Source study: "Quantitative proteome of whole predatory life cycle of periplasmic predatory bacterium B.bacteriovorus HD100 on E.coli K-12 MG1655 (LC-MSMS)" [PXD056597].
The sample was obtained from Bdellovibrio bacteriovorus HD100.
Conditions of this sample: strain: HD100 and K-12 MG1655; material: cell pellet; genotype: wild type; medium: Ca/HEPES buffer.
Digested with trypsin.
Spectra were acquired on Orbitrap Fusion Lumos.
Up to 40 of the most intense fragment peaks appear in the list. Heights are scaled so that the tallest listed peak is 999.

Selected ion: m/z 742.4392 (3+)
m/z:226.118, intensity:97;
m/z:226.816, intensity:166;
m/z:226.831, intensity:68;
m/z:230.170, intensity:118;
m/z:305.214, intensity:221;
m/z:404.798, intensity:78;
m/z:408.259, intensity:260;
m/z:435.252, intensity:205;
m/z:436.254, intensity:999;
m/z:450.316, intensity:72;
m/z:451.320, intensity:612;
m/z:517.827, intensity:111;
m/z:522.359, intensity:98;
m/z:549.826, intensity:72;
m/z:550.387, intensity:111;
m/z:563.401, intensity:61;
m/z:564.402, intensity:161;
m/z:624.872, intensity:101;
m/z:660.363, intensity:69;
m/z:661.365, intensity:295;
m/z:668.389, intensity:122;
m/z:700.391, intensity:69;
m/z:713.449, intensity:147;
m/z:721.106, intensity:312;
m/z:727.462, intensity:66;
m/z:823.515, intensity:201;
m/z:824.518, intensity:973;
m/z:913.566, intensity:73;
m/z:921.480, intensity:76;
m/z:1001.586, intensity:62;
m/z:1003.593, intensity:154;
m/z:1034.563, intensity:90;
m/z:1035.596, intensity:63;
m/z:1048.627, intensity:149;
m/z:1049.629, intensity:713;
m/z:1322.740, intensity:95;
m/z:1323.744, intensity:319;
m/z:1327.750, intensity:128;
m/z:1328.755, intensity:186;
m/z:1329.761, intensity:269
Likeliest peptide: [TMTpro]-K[TMTpro]VM[Oxidation]DVDSLYVK[TMTpro], 90%
PTMs: a TMTpro tag on the N-terminus, a TMTpro tag on K1, oxidation on M3 and a TMTpro tag on K11
Elemental formula: C82[13C]21H172N16[15N]6O28S
Calculated monoisotopic mass: 2224.2959 Da
Protein's organism: Bdellovibrio bacteriovorus
Precursor neutral mass: 2224.296 Da
Order not fixed by the main ion series: K1-D4, V5-D6
Fragment ions:
m/z 451.320: y1
m/z 550.387: y2
m/z 713.449: y3
m/z 913.566: y5
m/z 549.826: b4 2+
m/z 700.391: b7 2+
m/z 721.106: prec-CH4SO 3+
m/z 305.214: intact tag